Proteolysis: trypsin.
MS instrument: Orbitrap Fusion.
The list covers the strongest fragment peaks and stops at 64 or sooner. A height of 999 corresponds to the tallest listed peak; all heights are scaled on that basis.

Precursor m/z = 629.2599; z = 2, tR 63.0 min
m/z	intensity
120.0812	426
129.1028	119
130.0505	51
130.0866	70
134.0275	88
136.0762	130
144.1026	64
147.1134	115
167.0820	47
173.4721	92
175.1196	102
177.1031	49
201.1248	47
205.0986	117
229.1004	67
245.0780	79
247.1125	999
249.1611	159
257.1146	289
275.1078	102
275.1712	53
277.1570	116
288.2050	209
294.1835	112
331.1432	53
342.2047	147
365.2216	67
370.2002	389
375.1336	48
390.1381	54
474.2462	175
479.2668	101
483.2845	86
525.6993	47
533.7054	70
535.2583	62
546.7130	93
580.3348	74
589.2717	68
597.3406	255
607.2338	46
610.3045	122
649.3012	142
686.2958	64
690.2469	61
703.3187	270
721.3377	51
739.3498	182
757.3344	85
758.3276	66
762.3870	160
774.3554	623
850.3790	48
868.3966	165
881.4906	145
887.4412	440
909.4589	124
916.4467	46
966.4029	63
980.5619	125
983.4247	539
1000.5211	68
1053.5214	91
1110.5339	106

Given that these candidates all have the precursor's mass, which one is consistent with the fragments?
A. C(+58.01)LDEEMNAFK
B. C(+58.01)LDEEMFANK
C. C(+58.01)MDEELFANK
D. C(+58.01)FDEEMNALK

C(+58.01)LDEEMNAFK (A). b and y ion matches: 10 for A, 8 for B, 2 for C and 1 for D.

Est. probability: 99%
Fragment annotation:
  120.0812 F immonium
  129.1028 y1-H2O
  130.0866 y1-NH3
  134.0275 a1
  147.1134 y1
  247.1125 a2
  275.1078 b2
  277.1570 y2-NH3
  294.1835 y2
  365.2216 y3
  375.1336 internal-EMN
  390.1381 b3
  479.2668 y4
  610.3045 y5
  721.3377 y6-H2O
  739.3498 y6
  850.3790 y7-H2O
  868.3966 y7
  966.4029 y8-NH3
  983.4247 y8